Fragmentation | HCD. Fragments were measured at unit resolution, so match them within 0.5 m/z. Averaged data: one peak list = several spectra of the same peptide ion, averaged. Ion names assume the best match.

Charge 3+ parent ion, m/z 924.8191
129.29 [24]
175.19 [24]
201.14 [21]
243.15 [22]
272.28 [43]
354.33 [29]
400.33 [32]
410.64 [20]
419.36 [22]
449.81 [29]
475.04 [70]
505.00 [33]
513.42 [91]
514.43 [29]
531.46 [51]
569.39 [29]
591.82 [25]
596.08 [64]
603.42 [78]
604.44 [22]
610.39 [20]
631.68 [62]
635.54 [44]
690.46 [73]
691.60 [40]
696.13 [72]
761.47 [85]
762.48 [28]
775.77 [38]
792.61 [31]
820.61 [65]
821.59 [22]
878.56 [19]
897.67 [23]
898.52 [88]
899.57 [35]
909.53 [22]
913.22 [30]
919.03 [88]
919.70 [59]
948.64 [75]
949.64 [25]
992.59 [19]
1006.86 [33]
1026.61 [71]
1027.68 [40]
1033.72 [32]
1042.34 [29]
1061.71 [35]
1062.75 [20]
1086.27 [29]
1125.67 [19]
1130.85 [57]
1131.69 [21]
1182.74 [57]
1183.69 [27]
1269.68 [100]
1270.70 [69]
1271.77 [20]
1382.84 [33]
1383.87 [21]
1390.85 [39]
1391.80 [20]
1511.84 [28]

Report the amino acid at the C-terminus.
The residue is arginine (R).

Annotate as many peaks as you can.
1269.68 is y12; 513.42 is b4; 919.03 is precursor-H2O^3; 898.52 is y8; 761.47 is y7; 603.42 is y5; 948.64 is b8; 690.46 is y6; 696.13 is b12^2; 1026.61 is y9; 475.04 is b8^2; 1270.70 is y12 iso1; 820.61 is b7; 596.08 is b10^2; 631.68 is b11^2; 1182.74 is y11; 1130.85 is y21^2; 531.46 is b9^2; 635.54 is y12^2; 272.28 is y2; 1027.68 is y9 iso1; 691.60 is y6 iso1; 1390.85 is b12; 1061.71 is b9; 899.57 is y8 iso1; 1006.86 is b18^2; 1382.84 is y13; 505.00 is y14^3; 1033.72 is y19^2; 913.22 is y17^2; 354.33 is b6^2; 449.81 is y8^2; 1042.34 is b19^2; 514.43 is b4 iso1; 762.48 is y7 iso1; 1511.84 is y14; 1183.69 is y11 iso1; 949.64 is b8 iso1; 591.82 is y11^2; 175.19 is y1; 821.59 is b7 iso1; 604.44 is y5 iso1; 419.36 is y3; 1383.87 is y13 iso1; 610.39 is b5; 1062.75 is b9 iso1; 1391.80 is b12 iso1; 1125.67 is y10

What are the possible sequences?
QRVEPPIQIEAEISGVQHASPSFPR, probability 0.99

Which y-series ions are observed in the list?
y1, y2, y3, y5, y6, y7, y8, y9, y10, y11, y12, y13, y14, y17, y19 and y21.

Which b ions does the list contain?
b4, b5, b6, b7, b8, b9, b10, b11, b12, b18 and b19.

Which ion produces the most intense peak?
What appears at m/z 1269.68 is y12, namely the last 12 residues (SGVQHASPSFPR), charge 1+.

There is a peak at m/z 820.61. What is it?
mz=820.61; ion=b7; description=the first 7 residues (QRVEPPI), charge 1+